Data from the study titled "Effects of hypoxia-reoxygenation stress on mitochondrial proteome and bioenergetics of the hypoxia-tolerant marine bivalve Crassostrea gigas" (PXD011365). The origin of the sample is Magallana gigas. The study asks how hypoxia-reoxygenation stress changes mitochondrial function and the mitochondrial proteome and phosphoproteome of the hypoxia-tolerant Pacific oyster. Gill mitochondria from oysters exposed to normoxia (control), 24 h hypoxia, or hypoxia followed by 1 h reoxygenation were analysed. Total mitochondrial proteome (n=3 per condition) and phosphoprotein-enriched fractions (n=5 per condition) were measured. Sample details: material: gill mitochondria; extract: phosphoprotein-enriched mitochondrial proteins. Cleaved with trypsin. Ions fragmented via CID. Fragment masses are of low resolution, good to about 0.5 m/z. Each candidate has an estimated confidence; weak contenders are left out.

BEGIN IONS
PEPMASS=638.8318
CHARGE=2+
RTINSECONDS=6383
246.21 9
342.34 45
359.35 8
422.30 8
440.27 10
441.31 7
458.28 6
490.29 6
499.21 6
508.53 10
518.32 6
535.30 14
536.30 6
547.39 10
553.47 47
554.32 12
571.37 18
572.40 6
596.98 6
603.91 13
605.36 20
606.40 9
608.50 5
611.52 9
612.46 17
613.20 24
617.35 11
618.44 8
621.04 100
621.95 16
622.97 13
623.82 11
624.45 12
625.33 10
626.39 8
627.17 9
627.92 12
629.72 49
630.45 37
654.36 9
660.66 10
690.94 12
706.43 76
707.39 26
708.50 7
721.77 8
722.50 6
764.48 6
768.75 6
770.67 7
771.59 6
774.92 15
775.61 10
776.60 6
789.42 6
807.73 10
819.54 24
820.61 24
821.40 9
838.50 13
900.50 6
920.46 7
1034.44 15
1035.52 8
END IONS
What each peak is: 246.21 [y2+ +AR], 359.35 [y3+ +L], 490.29 [y4+ +M], 605.36 [y5+ +D], 706.43 [y6+ +T], 819.54 [y7+ +L], 920.46 [y8+ +T], 1034.44 [y9+ +N], 458.28 [b4+], 571.37 [b5+ +L], 440.27 [b4-H2O+], 654.36 [b6-H2O+], 900.50 [b8-H2O+], 629.72 [precursor-H2O++], 572.40 [b5+ M+1], 606.40 [y5+ M+1], 707.39 [y6+ M+1], 1035.52 [y9+ M+1]
Sequence: EINTLTDMLAR - 0.99
Modified residues: none
Elemental formula: C53H93N15O19S
Calculated mass: 1275.6493 Da
Error: -0.2 ppm
Residues the ladder does not order: E1-I2, A10-R11